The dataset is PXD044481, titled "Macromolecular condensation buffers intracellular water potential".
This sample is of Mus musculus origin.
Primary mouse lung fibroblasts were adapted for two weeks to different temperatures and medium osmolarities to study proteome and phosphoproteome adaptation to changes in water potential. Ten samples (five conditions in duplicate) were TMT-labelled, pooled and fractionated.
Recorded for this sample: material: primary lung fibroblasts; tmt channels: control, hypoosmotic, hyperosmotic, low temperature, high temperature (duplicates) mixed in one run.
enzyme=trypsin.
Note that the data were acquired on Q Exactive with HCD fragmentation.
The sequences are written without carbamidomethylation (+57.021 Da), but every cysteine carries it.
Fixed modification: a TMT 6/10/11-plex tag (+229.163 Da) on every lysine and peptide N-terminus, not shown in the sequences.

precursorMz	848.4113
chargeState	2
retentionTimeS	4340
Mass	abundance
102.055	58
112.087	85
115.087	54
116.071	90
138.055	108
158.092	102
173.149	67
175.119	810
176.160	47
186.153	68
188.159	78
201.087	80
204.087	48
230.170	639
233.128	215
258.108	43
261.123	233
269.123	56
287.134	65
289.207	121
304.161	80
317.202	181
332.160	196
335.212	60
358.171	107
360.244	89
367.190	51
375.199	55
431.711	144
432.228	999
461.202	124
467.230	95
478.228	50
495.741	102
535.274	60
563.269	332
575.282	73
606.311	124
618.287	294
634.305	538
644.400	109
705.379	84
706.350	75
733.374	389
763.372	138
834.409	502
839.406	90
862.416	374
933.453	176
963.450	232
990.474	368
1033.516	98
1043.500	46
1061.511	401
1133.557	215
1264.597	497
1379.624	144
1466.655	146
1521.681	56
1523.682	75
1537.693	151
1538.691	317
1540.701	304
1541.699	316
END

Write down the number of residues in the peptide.
Number of residues: 14.

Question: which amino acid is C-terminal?
R (arginine).

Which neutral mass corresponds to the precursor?
1694.808 Da, from (m/z − 1.00728) × 2.

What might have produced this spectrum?
SDMAVEAGAPYAER
How sure: confident, 99%
Not ruled out: -

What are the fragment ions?
ion	m/z
y(1) +R	175.119
y(2) +E	304.161
y(3) +A	375.199
y(6) +APY	706.350
y(7) +G	763.372
y(8) +A	834.409
y(9) +E	963.450
y(11) +AV	1133.557
y(12) +M	1264.597
y(13) +D	1379.624
b(1) +S	317.202
b(2) +D	432.228
b(3) +M	563.269
b(4) +A	634.305
b(5) +V	733.374
b(6) +E	862.416
b(7) +A	933.453
b(8) +G	990.474
b(9) +A	1061.511
y(1)-NH3	158.092
y(2)-NH3	287.134
y(3)-NH3	358.171
y(5)-NH3	618.287
b(9)-H2O	1043.500
a(1)	289.207
a(3)	535.274
a(4)	606.311
a(5)	705.379
a(9)	1033.516
prec-H2O++	839.406
EA internal	201.087
PY-CO internal	233.128
EAG internal	258.108
PY internal	261.123
APY internal	332.160
PYAE internal	461.202
immonium E	102.055
immonium R-NH3	112.087
cleaved tag	230.170

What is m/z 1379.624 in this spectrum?
Peak m/z 1379.624 -> y(13): the last 13 residues (DMAVEAGAPYAER), charge 1+.

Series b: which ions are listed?
b1, b2, b3, b4, b5, b6, b7, b8 and b9.